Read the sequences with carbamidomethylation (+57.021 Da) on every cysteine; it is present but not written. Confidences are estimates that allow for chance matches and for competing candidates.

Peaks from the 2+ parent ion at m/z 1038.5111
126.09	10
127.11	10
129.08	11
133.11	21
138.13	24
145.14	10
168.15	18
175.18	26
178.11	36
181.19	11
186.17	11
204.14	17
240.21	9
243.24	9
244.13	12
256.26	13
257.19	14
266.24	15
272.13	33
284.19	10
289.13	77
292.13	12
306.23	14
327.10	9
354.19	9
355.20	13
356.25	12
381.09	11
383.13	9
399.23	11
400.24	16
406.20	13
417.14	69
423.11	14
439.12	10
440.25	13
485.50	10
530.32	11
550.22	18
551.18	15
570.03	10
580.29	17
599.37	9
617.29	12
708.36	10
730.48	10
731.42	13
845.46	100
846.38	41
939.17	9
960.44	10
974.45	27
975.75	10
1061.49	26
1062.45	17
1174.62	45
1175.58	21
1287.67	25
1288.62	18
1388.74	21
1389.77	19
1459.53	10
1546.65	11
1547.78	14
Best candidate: CQQLSATILTDHQYLER
Probability correct: 95%
Alternative assignments: n/a
Matched intensity: 56%; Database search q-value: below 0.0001; Observed mass: 2075.008 Da; Order taken from the database: C1-Q2, Y14-E16
Marked peaks: a1+ 133.11; y1+ 175.18; b2-NH3+ 272.13; b2+ 289.13; y3-H2O+ or b3-H2O+ 399.23; y3-NH3+ or b3-NH3+ 400.24; b3+ 417.14; b4+ 530.32; y4+ 580.29; b5+ 617.29; y5+ 708.36; y12++ 730.48; y6+ 845.46; y6+ M+1 846.38; y7+ 960.44; y8+ 1061.49; y8+ M+1 1062.45; y9+ 1174.62; y9+ M+1 1175.58; y10+ 1287.67; y10+ M+1 1288.62; y11+ 1388.74; y11+ M+1 1389.77; y13+ 1546.65

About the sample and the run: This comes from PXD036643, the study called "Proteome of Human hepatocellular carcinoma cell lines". Species sampled: Homo sapiens. Experimental condition: run type: fraction series; strain: HCCLM3; material: cultured cells; health: hepatocellular carcinoma; medium: DMEM with 10% fetal bovine serum; extract: whole-cell lysate tryptic peptides, high-pH reversed-phase fractionated; fraction: 4. Peptides were generated by digestion with trypsin. Spectra were recorded on Q Exactive HF using HCD fragmentation. Low-resolution MS/MS; allow 0.5 m/z on fragment masses.